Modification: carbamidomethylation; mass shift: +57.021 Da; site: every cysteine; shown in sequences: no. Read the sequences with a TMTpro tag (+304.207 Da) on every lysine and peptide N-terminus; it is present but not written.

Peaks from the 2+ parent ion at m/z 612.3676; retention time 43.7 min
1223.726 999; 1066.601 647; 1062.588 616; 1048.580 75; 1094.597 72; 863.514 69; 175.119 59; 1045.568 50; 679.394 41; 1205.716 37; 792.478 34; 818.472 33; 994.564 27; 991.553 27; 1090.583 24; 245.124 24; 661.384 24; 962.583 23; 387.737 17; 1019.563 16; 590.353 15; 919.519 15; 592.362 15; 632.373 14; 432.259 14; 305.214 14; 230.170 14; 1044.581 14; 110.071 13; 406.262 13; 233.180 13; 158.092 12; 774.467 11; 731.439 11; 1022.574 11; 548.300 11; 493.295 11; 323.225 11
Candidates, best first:
  TSVSLAVSR, 90%
Precursor mass error: +0.0 ppm
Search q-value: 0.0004
Source protein: AP-2 complex subunit alpha-2 (Ap2a2, P18484)
Taxon: Rattus norvegicus
Residues the ladder does not order: none
Identified fragments:
158.092  y1-17
175.119  y1
245.124  y2-17
305.214  tag ion
406.262  b1
432.259  y4
493.295  b2
592.362  b3
632.373  y6
661.384  b4-18
679.394  b4
731.439  y7
774.467  b5-18
792.478  b5
818.472  y8
863.514  b6
962.583  b7
1223.726  parent

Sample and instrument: The sample material stems from Rattus norvegicus. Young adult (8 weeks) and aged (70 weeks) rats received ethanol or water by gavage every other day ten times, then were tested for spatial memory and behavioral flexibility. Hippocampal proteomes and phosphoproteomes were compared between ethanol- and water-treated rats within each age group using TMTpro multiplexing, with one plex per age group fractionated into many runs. Recorded for this sample: material: hippocampus; time: aged (70 weeks old at start); tmt mix: ethanol gavage and water gavage rats; fraction: 17. For digestion, trypsin was used. The data come from Q Exactive HF.